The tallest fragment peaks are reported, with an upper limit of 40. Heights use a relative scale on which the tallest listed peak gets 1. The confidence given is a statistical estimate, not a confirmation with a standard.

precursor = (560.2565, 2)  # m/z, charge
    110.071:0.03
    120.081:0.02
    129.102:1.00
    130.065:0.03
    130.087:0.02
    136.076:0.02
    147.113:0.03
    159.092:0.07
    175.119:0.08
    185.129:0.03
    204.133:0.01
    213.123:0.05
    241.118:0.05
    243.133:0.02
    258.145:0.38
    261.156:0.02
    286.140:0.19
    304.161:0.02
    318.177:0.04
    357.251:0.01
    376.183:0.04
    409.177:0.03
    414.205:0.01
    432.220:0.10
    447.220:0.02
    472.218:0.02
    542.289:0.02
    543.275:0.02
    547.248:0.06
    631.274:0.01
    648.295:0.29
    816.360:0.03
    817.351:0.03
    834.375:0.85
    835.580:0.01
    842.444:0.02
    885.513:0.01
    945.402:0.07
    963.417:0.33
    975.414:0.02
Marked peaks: 129.10 a1, 834.38 y6, 258.15 a2, 963.42 y7, 648.30 y5, 286.14 b2, 432.22 y3, 175.12 y1, 159.09 Imm-W, 945.40 b7, 547.25 y4, 817.35 y6-NH3, 816.36 b6, 409.18 y6-NH3 2+, 472.22 b3, 304.16 y2, 631.27 y5-NH3, 414.21 y3-H2O
Assignment: [Carbamidomethyl]-VEWTDQER - 0.85; else other - 0.15
Modifications: carbamidomethylation on the N-terminus
Elemental formula: C47H70N14O18
Precursor mass error: -0.7 ppm
Share of listed intensity explained: 87%
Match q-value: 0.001
Precursor neutral mass: 1118.498 Da
Order not shown by the fragments: none

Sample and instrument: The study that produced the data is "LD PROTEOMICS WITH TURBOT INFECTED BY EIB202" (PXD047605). The sample analysed here came from Scophthalmus maximus. Sample conditions: material: liver lipid droplets; time: 48 hours post-injection; treatment: PBS injection (control). Proteins were subjected to digestion with trypsin. MS/MS on Q Exactive HF, fragmentation by HCD.